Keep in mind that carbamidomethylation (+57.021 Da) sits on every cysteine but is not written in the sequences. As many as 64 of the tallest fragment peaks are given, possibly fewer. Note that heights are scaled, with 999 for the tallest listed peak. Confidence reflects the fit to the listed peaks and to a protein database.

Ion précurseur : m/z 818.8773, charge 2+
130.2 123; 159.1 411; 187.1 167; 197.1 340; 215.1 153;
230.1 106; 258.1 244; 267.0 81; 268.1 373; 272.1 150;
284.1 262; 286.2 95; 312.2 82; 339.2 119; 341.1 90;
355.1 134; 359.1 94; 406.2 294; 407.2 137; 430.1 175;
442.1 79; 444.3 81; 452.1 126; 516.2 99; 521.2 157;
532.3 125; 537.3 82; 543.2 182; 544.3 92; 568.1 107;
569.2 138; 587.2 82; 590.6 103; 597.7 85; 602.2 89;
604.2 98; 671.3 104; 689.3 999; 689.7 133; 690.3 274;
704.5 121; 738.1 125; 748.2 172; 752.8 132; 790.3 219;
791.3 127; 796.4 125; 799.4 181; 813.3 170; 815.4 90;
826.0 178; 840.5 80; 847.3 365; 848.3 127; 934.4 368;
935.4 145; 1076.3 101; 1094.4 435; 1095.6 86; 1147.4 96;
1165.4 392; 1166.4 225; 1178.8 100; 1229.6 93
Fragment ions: {"406.2": "y3 +CVK", "521.2": "y4 +D", "689.3": "y6 +PA", "847.3": "y8 +GT", "934.4": "y9 +S", "1094.4": "y10 +C", "1165.4": "y11 +A", "215.1": "b2 +IT", "286.2": "b3 +A", "543.2": "b5 +WA", "671.3": "y6-H2O", "1147.4": "y11-H2O", "197.1": "b2-H2O", "268.1": "b3-H2O", "187.1": "a2", "258.1": "a3", "790.3": "y7 or b7", "159.1": "W immonium", "848.3": "y8 iso1", "935.4": "y9 iso1", "1095.6": "y10 iso1", "1166.4": "y11 iso1"}
Sequences that fit:
- ITAWACSGTPADCVK, 0.99
Mods: only the fixed ones; Elemental formula: C69H109N19O23S2; Error: +0.9 ppm; Share of listed intensity explained: 54%; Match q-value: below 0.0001; Protein: 5'-nucleotidase SurE (surE, Q10YV3); Protein positions: 65-79; Species: Trichodesmium erythraeum; Neutral mass: 1635.740 Da

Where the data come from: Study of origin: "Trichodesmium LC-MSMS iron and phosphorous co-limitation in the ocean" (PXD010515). Species of origin: Trichodesmium erythraeum IMS101. Proteins extracted, embedded in polyacrylamide tube gel, reduced, alkylated, trypsin digested, peptides extracted; label-free LC-MS/MS on Orbitrap Fusion. Experimental condition: strain: IMS101. Digestion protease: trypsin. Instrument = Orbitrap Fusion. The fragment scans are low resolution (about ±0.5 m/z).